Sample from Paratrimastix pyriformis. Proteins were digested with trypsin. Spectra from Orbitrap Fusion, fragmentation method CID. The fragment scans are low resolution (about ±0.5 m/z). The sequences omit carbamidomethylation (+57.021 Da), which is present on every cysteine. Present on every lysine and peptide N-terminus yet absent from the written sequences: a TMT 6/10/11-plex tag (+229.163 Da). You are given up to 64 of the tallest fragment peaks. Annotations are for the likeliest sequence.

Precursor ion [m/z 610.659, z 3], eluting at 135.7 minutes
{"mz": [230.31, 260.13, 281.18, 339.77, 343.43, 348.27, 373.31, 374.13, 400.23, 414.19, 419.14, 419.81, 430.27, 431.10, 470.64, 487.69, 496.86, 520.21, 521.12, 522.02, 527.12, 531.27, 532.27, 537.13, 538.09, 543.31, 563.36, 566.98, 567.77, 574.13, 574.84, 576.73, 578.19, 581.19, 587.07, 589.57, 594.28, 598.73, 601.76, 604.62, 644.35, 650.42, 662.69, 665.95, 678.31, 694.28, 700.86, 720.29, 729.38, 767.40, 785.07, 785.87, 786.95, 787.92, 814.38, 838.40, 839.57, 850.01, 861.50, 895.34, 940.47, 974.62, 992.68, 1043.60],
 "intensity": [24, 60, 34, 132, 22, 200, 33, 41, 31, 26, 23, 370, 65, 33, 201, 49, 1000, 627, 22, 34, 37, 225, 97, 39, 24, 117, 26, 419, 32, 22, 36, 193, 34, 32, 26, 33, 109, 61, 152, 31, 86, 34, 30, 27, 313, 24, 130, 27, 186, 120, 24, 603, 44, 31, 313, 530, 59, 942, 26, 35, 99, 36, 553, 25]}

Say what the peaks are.
260.13 is y3, 339.77 is b4++, 373.31 is y4, 400.23 is b2, 419.81 is y9++, 430.27 is y5, 496.86 is y11++, 531.27 is b3, 543.31 is y6, 566.98 is b9-H2O++, 576.73 is y12++, 644.35 is b10++, 678.31 is b4, 700.86 is b11++, 729.38 is b12++, 767.40 is y8, 785.87 is b13++, 814.38 is b14++, 838.40 is y9 or b5, 850.01 is b15++

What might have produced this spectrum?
{"VAMFCPGASHIGLGAL": 0.99}

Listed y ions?
y3, y4, y5, y6, y8, y9, y11 and y12.

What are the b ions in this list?
b2, b3, b4, b10, b11, b12, b13, b14 and b15.